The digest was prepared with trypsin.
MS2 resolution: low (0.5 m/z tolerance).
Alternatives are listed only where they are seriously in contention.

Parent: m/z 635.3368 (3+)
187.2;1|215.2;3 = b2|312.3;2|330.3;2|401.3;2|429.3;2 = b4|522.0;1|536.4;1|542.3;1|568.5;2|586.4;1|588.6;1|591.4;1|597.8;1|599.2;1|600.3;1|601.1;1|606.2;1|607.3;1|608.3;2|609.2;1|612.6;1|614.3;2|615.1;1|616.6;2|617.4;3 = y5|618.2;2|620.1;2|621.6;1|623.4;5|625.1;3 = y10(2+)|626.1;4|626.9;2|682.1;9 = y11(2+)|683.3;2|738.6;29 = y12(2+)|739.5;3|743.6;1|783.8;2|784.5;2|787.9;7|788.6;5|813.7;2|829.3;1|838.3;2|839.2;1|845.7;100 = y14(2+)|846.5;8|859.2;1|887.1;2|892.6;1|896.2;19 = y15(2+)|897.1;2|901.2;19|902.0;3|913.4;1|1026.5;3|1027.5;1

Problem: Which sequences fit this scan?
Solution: LTDVINLYLELM[+15.9949]SAHR
Est. probability: 99%